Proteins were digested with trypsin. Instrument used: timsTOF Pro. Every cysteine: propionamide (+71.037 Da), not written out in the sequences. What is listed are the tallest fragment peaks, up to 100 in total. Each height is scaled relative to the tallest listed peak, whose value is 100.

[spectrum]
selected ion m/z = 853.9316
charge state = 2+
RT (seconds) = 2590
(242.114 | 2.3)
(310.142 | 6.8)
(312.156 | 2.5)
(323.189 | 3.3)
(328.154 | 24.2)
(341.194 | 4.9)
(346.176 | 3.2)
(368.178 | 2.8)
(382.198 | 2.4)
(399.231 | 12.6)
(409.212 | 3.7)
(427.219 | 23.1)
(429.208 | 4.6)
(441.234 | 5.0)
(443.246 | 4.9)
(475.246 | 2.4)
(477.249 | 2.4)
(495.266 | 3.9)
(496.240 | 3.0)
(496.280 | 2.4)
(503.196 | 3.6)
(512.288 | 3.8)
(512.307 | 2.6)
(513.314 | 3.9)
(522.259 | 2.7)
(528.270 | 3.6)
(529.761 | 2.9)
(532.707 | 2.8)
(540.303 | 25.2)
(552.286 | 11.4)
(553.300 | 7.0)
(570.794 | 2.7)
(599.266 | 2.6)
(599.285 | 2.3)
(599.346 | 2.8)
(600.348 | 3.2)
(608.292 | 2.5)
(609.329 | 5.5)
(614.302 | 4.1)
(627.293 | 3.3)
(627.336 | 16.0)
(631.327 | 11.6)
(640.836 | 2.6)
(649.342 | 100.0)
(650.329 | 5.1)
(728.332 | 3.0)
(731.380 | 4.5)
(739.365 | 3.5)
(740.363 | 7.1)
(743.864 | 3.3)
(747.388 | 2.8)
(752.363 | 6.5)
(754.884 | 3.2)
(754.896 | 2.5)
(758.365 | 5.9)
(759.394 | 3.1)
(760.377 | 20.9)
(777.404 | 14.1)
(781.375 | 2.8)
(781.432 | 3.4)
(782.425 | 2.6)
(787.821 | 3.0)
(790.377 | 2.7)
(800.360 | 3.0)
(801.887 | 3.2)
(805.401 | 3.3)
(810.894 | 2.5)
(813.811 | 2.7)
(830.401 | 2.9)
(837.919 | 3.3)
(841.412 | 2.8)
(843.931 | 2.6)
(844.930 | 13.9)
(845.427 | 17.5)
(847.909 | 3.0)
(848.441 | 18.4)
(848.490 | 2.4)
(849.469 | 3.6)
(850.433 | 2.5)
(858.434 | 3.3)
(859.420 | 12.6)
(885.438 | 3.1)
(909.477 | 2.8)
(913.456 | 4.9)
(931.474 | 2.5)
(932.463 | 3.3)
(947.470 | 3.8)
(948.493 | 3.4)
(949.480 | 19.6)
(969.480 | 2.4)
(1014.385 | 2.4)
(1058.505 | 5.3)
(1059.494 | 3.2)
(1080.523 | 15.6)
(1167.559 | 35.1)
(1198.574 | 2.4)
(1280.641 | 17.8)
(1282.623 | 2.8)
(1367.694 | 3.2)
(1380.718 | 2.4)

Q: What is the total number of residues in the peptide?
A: Length: 17 residues.

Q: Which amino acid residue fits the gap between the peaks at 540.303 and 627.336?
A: A difference of 87.033 is observed; it matches serine (S), residue mass 87.032.

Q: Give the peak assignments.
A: 341.194: y3+; 495.266: y5+; 552.286: y6+; 649.342: y7+; 777.404: y8+; 848.441: y9+; 949.480: y10+; 475.246: y10++; 1080.523: y11+; 1167.559: y12+; 1280.641: y13+; 640.836: y13++; 754.884: y15++; 805.401: y16++; 328.154: b3+; 427.219: b4+; 540.303: b5+; 627.336: b6+; 758.365: b7+; 859.420: b8+; 1058.505: b10+; 752.363: b15++; 760.377: y8-NH3+; 931.474: y10-H2O+; 932.463: y10-NH3+; 310.142: b3-H2O+; 409.212: b4-H2O+; 609.329: b6-H2O+; 740.363: b7-H2O+; 841.412: b8-H2O+; 743.864: b15-NH3++; 512.307: a5+; 844.930: precursor-H2O++; 845.427: precursor-NH3++

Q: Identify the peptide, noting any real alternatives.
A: PTEVLSMTAQPGPGHGK
Match confidence: 0.99
Also possible: none